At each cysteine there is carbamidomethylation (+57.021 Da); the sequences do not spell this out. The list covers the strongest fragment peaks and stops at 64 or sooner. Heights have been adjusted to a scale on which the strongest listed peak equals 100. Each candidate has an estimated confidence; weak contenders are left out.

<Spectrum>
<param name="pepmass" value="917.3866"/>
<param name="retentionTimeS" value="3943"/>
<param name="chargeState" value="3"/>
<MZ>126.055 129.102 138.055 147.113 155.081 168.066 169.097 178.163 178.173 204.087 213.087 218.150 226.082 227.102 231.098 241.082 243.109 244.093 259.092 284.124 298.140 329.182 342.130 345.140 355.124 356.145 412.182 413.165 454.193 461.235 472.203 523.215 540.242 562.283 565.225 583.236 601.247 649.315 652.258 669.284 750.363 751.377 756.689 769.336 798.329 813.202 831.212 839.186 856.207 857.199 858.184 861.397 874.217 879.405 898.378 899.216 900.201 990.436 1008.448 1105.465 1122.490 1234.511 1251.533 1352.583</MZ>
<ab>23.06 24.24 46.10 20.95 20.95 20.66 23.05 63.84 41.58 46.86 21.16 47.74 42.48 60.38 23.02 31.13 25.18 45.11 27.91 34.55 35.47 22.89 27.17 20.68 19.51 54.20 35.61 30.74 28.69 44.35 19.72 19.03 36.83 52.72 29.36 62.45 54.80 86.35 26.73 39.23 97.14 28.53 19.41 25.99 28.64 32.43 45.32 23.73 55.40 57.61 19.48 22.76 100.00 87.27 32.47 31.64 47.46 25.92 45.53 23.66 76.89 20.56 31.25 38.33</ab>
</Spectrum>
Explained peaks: y7 (750.363), y8 (879.405), y6 (649.315), y10 (1122.490), b6-H2O (583.236), b6 (601.247), int PEE (356.145), y5 (562.283), y2 (218.150), y9 (1008.448), y4 (461.235), int PAENQE (669.284), y12 (1352.583), int PAENQ (540.242), int PAEN (412.182), int EPA (298.140), int GPE (284.124), b9 (898.378), y11 (1251.533), int GPEE (413.165), b5-H2O (454.193), b8 (769.336), y9-H2O (990.436), y1-H2O (129.102), y10-NH3 (1105.465), y3-H2O (329.182), y8-H2O (861.397), y1 (147.113), int TEN (345.140), y11-NH3 (1234.511), b5 (472.203)
Assignment: TSGPEEPAENQEETENEETSTNEAK (99%)
Monoisotopic mass: 2749.1322 Da
Mass error: +2.1 ppm
Explained intensity: 52%
Cleavages seen: 15 of 24
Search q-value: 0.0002
Protein: Endoplasmic reticulum junction formation protein lunapark (Lnpk, Q7TQ95)
Position in protein: 379-403
Species: Mus musculus
Observed mass: 2749.138 Da

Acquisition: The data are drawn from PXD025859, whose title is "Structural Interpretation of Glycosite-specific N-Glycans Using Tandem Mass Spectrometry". Experimental condition: organism: Mus musculus; material: brain; treatment: untreated; extract: C18 desalting, MAX then HILIC glycopeptide enrichment. The enzyme used for digestion was trypsin. Acquisition details: instrument Orbitrap Fusion Lumos, fragmentation HCD.